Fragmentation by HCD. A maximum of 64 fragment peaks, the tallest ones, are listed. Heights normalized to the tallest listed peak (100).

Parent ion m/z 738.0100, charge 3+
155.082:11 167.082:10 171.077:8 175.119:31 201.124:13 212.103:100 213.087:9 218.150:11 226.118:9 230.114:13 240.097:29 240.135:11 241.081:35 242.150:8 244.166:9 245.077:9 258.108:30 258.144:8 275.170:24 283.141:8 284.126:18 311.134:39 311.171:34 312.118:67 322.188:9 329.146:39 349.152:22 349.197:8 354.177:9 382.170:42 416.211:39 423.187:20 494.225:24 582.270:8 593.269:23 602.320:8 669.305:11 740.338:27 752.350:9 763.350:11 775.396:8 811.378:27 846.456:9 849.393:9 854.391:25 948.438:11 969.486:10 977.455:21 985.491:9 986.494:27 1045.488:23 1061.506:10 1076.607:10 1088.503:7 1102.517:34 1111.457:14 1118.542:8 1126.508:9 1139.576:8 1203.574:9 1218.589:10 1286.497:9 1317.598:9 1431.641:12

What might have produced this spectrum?
QEAAPNVANNTGPHAASC[Carbamidomethyl]FGAK (prob. 99%)

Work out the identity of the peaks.
218.150 [y2]; 275.170 [y3]; 582.270 [y5]; 669.305 [y6]; 740.338 [y7]; 811.378 [y8]; 948.438 [y9]; 1045.488 [y10]; 1102.517 [y11]; 1203.574 [y12]; 1317.598 [y13]; 1431.641 [y14]; 258.108 [b2]; 329.146 [b3]; 201.124 [y2-NH3]; 258.144 [y3-NH3]; 849.393 [y17-H2O 2+]; 240.097 [b2-H2O]; 241.081 [b2-NH3]; 311.134 [b3-H2O]; 312.118 [b3-NH3]; 382.170 [b4-H2O]; 593.269 [b6-H2O]; 763.350 [b16-H2O 2+]; 230.114 [a2]; 155.082 [internal GP]; 212.103 [internal PN]; 240.135 [internal AAP]; 283.141 [internal APN]; 311.171 [internal PNV]; 354.177 [internal AAPN]

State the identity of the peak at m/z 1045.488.
Ion: y10. m/z: 1045.488. Corresponds to the last 10 residues (PHAASCFGAK), charge 1+.

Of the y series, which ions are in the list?
y2, y3, y5, y6, y7, y8, y9, y10, y11, y12, y13 and y14.

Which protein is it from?
Catenin delta-1 (CTNND1, O60716), residues 601 to 622.

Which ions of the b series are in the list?
b2 and b3.